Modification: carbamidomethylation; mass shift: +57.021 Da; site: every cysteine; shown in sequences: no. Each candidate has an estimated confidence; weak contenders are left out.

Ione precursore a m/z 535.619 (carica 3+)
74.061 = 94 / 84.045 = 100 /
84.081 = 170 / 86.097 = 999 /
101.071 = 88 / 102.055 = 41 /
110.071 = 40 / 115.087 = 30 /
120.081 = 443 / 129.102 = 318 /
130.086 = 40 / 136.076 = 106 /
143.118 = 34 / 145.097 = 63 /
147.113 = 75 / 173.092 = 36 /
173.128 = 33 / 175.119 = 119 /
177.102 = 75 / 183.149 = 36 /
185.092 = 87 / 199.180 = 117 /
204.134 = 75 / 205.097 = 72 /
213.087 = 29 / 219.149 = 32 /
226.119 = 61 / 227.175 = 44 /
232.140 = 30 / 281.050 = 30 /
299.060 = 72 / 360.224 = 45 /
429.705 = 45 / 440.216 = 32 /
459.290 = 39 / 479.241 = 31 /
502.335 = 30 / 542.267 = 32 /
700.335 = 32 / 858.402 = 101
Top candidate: DPGQKPFTFQVGVGK, probability 0.90
PTMs: none
Formula: C74H113N19O21
Intensity explained: 40%
Backbone bonds with an ion: 5 of 14
From protein: peptidylprolyl isomerase (TRIADDRAFT_21313, B3RNT2)
Protein positions: 50-64
Order taken from the database: D1-P2, G3-Q10, G12-V13
Fragment matches: 74.061 [y1++], 84.045 [imm. Q-NH3], 84.081 [imm. K-NH3], 101.071 [imm. Q], 120.081 [imm. F], 129.102 [y1-H2O+], 130.086 [y1-NH3+], 147.113 [y1+], 185.092 [a2+], 204.134 [y2+], 213.087 [b2+], 360.224 [y4+], 459.290 [y5+]

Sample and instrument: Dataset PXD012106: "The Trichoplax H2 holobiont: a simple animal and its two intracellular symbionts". The analysed material came from Trichoplax sp. H2. Sample conditions: material: whole animals. Protein digestion was performed with trypsin. Acquisition details: instrument Q Exactive, fragmentation HCD.